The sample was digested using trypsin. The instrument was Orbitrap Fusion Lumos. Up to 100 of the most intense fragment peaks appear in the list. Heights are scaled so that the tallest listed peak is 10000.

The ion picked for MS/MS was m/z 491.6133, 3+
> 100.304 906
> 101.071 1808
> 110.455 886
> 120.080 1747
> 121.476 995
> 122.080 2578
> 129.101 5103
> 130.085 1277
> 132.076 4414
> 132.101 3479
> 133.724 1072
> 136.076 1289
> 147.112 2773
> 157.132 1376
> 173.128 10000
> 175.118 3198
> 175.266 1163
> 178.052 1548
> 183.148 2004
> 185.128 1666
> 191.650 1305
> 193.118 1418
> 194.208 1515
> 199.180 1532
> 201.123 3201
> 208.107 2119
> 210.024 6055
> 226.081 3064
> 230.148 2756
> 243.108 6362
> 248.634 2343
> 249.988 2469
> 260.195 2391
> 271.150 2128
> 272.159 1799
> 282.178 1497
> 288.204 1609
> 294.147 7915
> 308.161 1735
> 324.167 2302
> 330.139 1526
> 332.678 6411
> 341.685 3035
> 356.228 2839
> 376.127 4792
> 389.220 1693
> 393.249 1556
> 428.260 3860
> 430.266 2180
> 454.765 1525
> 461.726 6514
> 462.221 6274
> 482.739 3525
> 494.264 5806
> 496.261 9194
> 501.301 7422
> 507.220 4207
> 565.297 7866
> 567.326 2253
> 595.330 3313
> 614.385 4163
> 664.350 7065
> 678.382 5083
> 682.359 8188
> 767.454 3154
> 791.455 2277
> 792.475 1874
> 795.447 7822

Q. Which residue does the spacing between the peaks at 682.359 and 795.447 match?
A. They sit 113.088 apart, and that matches leucine or isoleucine (L/I) (residue mass 113.084).

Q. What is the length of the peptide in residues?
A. It contains 13 residues.

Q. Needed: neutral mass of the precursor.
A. 1471.818 Da, obtained as 3 × (m/z − 1.00728).

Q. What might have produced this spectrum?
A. NRPQVSLLASIM[Oxidation]K [high, 99%]

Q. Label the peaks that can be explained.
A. 101.071: immonium Q, 129.101: y1-H2O+, 130.085: y1-NH3+, 147.112: y1+, 230.148: y2-CH4SO+, 248.634: b4++, 271.150: b2+, 272.159: internal-LAS, 294.147: y2+, 332.678: b6-H2O++, 341.685: b6++, 389.220: b7-H2O++, 430.266: y4-CH4SO+, 454.765: b8++, 494.264: y4+, 496.261: b4+, 501.301: y5-CH4SO+, 565.297: y5+, 595.330: b5+, 614.385: y6-CH4SO+, 664.350: b6-H2O+, 678.382: y6+, 682.359: b6+, 767.454: a7+, 791.455: y7+, 795.447: b7+

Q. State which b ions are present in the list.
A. b2, b4, b5, b6, b7 and b8.